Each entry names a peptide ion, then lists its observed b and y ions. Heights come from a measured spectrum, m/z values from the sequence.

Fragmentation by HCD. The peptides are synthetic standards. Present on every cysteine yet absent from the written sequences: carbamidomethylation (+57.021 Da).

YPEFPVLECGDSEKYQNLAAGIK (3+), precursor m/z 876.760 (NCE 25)
147.113 [3](y1) 260.197 [1](y2) 261.123 [14](b2) 317.218 [3](y3) 388.255 [4](y4)
390.166 [20](b3) 459.293 [3](y5) 489.274 [1](y9²⁺) 537.234 [30](b4) 553.322 [3](y10²⁺)
572.377 [1](y6) 617.843 [1](y11²⁺) 634.287 [1](b5) 661.359 [7](y12²⁺) 686.420 [2](y7)
718.873 [1](y13²⁺) 733.356 [3](b6) 747.383 [7](y14²⁺) 814.478 [3](y8) 827.399 [7](y15²⁺)
846.440 [4](b7) 891.920 [8](y16²⁺) 907.901 [2](b15²⁺) 948.462 [9](y17²⁺) 971.930 [2](b16²⁺)
975.482 [2](b8) 977.541 [7](y9) 997.996 [4](y18²⁺) 1028.952 [1](b17²⁺) 1046.523 [100](y19²⁺)
1085.494 [1](b18²⁺) 1105.636 [2](y10) 1120.057 [23](y20²⁺) 1135.513 [1](b9) 1184.578 [20](y21²⁺)
1233.104 [4](y22²⁺) 1241.583 [1](b22²⁺) 1307.561 [2](b11) 1321.711 [1](y12) 1523.636 [1](b13)

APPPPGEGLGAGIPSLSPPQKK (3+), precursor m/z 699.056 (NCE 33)
147.113 [4](y1) 169.097 [45](b2) 266.150 [12](b3) 275.208 [4](y2) 299.190 [2](y5²⁺)
342.706 [2](y6²⁺) 363.203 [5](b4) 399.248 [1](y7²⁺) 403.266 [1](y3) 442.764 [3](y8²⁺)
460.255 [1](b5) 491.290 [100](y9²⁺) 500.319 [7](y4) 547.832 [1](y10²⁺) 597.372 [60](y5)
646.320 [2](b7) 684.404 [24](y6) 703.341 [4](b8) 725.425 [1](y15²⁺) 797.488 [10](y7)
816.425 [6](b9) 818.457 [1](y17²⁺) 866.983 [12](y18²⁺) 873.446 [10](b10) 884.520 [15](y8)
915.510 [45](y19²⁺) 944.484 [3](b11) 964.036 [74](y20²⁺) 981.573 [85](y9) 1001.505 [30](b12)
1012.562 [1](y21²⁺) 1094.657 [1](y10) 1114.589 [12](b13) 1151.678 [2](y11) 1222.715 [1](y12)
1279.737 [2](y13) 1449.842 [1](y15) 1732.959 [2](y18)

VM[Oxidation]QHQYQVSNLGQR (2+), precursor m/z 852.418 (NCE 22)
175.119 [34](y1) 512.229 [50](b4) 640.287 [47](b5) 665.337 [58](y11²⁺) 674.358 [80](y6)
729.366 [77](y12²⁺) 802.884 [39](y13²⁺) 901.485 [48](y8) 931.409 [62](b7) 1030.477 [79](b8)
1064.548 [100](y9) 1192.607 [94](y10) 1344.636 [39](b11)

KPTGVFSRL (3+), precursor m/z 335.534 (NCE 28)
132.102 [4](y1) 226.155 [24](b2) 261.655 [10](y4²⁺) 288.203 [6](y2) 327.203 [15](b3)
375.235 [100](y3) 384.224 [64](b4) 483.293 [40](b5) 522.303 [98](y4)

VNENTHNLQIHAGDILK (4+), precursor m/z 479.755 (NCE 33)
147.113 [100](y1) 214.119 [20](b2) 260.197 [31](y2) 343.161 [2](b3) 373.281 [31](y3)
377.216 [46](y7²⁺) 433.758 [11](y8²⁺) 453.589 [15](y12³⁺) 487.272 [11](y13³⁺) 488.308 [2](y4)
497.788 [4](y9²⁺) 515.246 [1](b14³⁺) 525.286 [11](y14³⁺) 545.329 [27](y5) 554.330 [8](y10²⁺)
558.252 [1](b5) 568.301 [19](y15³⁺) 606.315 [51](y16³⁺) 611.351 [19](y11²⁺) 616.366 [64](y6)
650.823 [2](b11²⁺) 679.881 [33](y12²⁺) 686.342 [1](b12²⁺) 730.404 [15](y13²⁺) 753.425 [52](y7)
772.366 [10](b14²⁺) 787.426 [12](y14²⁺) 828.908 [1](b15²⁺) 851.947 [2](y15²⁺) 866.509 [18](y8)
922.438 [1](b8) 994.568 [6](y9) 1050.496 [1](b9) 1107.652 [5](y10) 1163.580 [1](b10)
1221.695 [7](y11)

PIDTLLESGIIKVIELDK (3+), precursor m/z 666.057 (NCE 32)
147.113 [28](y1) 211.144 [59](b2) 262.140 [25](y2) 326.171 [46](b3) 375.224 [17](y3)
422.761 [8](y7²⁺) 427.219 [20](b4) 479.303 [7](y8²⁺) 504.266 [17](y4) 535.845 [2](y9²⁺)
540.303 [13](b5) 564.355 [3](y10²⁺) 607.871 [21](y11²⁺) 617.350 [15](y5) 653.387 [9](b6)
672.393 [18](y12²⁺) 690.411 [4](b13²⁺) 716.419 [23](y6) 728.935 [39](y13²⁺) 782.429 [6](b7)
785.477 [21](y14²⁺) 836.001 [21](y15²⁺) 844.514 [24](y7) 869.461 [2](b8) 893.514 [100](y16²⁺)
925.530 [2](b17²⁺) 926.483 [9](b9) 950.056 [27](y17²⁺) 957.598 [18](y8) 1039.567 [5](b10)
1070.682 [3](y9) 1127.703 [8](y10) 1152.651 [2](b11) 1214.735 [15](y11) 1343.778 [14](y12)
1456.862 [5](y13)

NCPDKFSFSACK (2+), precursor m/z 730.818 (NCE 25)
147.113 [8](y1) 275.081 [63](b2) 307.143 [17](y2) 372.134 [1](b3) 378.181 [6](y3)
465.213 [8](y4) 487.161 [4](b4) 487.742 [2](y8²⁺) 577.750 [1](b10²⁺) 593.782 [56](y10²⁺)
612.281 [5](y5) 615.255 [2](b5) 673.797 [33](y11²⁺) 699.313 [13](y6) 762.324 [5](b6)
846.381 [19](y7) 849.356 [3](b7) 974.476 [11](y8) 996.424 [3](b8) 1083.456 [2](b9)
1089.503 [5](y9) 1154.494 [7](b10) 1186.556 [100](y10) 1314.524 [4](b11)

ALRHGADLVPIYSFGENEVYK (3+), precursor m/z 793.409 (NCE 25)
147.113 [6](y1) 185.128 [2](b2) 310.176 [9](y2) 361.191 [2](b7²⁺) 409.245 [3](y3)
417.733 [100](b8²⁺) 467.267 [4](b9²⁺) 493.235 [2](y8²⁺) 538.287 [2](y4) 572.335 [8](b11²⁺)
652.330 [6](y5) 653.867 [6](b12²⁺) 697.383 [8](b13²⁺) 770.917 [2](b14²⁺) 781.373 [7](y6)
834.458 [15](b8) 838.394 [19](y7) 985.463 [23](y8) 1035.026 [3](b19²⁺) 1072.495 [41](y9)
1235.558 [16](y10)

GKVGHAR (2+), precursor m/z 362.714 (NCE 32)
175.119 [46](y1) 186.124 [39](b2) 246.156 [9](y2) 270.156 [7](y5²⁺) 285.192 [9](b3)
334.204 [6](y6²⁺) 383.215 [10](y3) 440.236 [100](y4) 539.305 [90](y5)

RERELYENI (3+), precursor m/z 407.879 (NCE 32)
132.102 [19](y1) 221.630 [4](b3²⁺) 286.151 [34](b2) 342.693 [38](b5²⁺) 424.225 [59](b6²⁺)
442.252 [3](b3) 488.746 [79](b7²⁺) 538.251 [4](y4) 545.767 [100](b8²⁺) 684.379 [5](b5)
976.485 [2](b7)

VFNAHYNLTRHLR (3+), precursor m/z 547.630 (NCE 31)
175.119 [18](y1) 247.144 [12](b2) 288.203 [2](y2) 361.187 [5](b3) 425.262 [3](y3)
455.272 [4](y7²⁺) 536.804 [21](y8²⁺) 605.334 [40](y9²⁺) 640.852 [41](y10²⁺) 677.344 [2](b11²⁺)
697.874 [100](y11²⁺) 771.408 [35](y12²⁺)

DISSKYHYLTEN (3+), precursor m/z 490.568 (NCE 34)
133.061 [100](y1) 229.118 [52](b2) 316.150 [7](b3) 363.151 [1](y3) 416.203 [29](b7²⁺)
497.735 [29](b8²⁺) 531.277 [3](b5) 554.277 [8](b9²⁺) 604.801 [10](b10²⁺) 669.322 [6](b11²⁺)
694.341 [3](b6) 831.400 [16](b7) 994.463 [5](b8) 1107.547 [2](b9)

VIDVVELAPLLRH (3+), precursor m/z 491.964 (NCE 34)
156.077 [10](y1) 213.160 [18](b2) 269.677 [1](y4²⁺) 312.178 [5](y2) 318.203 [36](y5²⁺)
328.187 [30](b3) 353.722 [5](y6²⁺) 410.264 [2](y7²⁺) 425.262 [12](y3) 427.255 [11](b4)
474.785 [3](y8²⁺) 524.319 [5](y9²⁺) 526.324 [4](b5) 538.346 [11](y4) 573.853 [1](y10²⁺)
631.367 [2](y11²⁺) 635.399 [100](y5) 655.366 [6](b6) 687.909 [1](y12²⁺) 706.436 [38](y6)
768.450 [1](b7) 819.520 [23](y7) 948.562 [22](y8) 1047.631 [7](y9) 1049.624 [1](b10)
1261.726 [1](y11)

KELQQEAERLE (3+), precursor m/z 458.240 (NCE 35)
148.060 [11](y1) 250.147 [8](b4²⁺) 258.145 [9](b2) 261.145 [5](y2) 309.166 [3](y5²⁺)
314.177 [2](b5²⁺) 371.229 [35](b3) 378.698 [1](b6²⁺) 417.246 [27](y3) 499.287 [20](b4)
546.288 [58](y4) 556.788 [2](b9²⁺) 558.288 [1](y9²⁺) 617.325 [100](y5) 627.346 [9](b5)
746.368 [28](y6) 756.389 [4](b6) 827.426 [1](b7) 874.427 [3](y7)